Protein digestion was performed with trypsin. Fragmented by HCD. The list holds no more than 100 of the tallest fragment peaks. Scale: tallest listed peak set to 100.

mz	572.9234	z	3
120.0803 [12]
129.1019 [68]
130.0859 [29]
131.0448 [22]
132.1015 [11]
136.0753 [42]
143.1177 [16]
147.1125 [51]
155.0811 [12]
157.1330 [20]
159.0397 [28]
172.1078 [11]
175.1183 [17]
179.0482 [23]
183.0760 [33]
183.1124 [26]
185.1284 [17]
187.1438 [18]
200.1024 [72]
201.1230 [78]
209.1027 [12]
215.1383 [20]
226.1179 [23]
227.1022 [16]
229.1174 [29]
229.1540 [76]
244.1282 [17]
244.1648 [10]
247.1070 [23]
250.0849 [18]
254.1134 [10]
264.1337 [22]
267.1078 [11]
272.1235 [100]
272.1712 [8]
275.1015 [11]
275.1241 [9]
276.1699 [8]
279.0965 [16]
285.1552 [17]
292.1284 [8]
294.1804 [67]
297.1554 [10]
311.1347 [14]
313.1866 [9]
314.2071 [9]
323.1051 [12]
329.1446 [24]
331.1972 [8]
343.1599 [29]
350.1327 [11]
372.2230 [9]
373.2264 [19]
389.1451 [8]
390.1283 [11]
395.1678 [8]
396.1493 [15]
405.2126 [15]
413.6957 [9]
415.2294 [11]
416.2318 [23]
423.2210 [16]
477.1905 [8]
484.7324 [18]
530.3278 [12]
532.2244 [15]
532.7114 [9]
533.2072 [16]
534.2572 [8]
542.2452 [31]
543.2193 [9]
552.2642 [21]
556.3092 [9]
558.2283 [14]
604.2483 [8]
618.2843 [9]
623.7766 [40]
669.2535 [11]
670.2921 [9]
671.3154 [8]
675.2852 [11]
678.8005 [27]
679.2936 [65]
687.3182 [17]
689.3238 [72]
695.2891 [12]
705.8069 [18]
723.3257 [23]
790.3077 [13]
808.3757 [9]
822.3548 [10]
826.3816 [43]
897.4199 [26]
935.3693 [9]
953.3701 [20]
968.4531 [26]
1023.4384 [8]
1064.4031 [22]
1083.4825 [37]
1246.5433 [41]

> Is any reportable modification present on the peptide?
Yes, it is modified: carbamylation on the N-terminus.

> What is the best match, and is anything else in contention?
1. [+43.0058]-DLAQYDAAHHEEFK [99%]

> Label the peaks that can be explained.
F immonium 120.0803, y1-H2O 129.1019, y1-NH3 130.0859, a1 131.0448, Y immonium 136.0753, y1 147.1125, LA-CO internal 157.1330, b1 159.0397, AQ-CO internal 172.1078, LA internal 185.1284, AQ internal 200.1024, AH internal 209.1027, a2 244.1282, b2-H2O 254.1134, QY-CO internal 264.1337, HE internal 267.1078, b2 272.1235, HH internal 275.1241, y2-H2O 276.1699, YD internal 279.0965, QY internal 292.1284, y2 294.1804, LAQ internal 313.1866, b3 343.1599, YDA internal 350.1327, DAAH internal 395.1678, HEE internal 396.1493, y3-H2O 405.2126, y6 2+ 413.6957, y3 423.2210, y8 2+ 484.7324, HHEE internal 533.2072, y4-H2O 534.2572, y9 2+ 542.2452, HEEF internal 543.2193, y4 552.2642, y10 2+ 623.7766, y5-H2O 671.3154, y11-H2O 2+ 678.8005, y11-NH3 2+ 679.2936, y5 689.3238, y12 2+ 723.3257, y6-H2O 808.3757, y6 826.3816, y7 897.4199, y8 968.4531, y9 1083.4825, y10 1246.5433

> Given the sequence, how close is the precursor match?
Compared with the calculated m/z (572.9253), the error amounts to -3.3 ppm.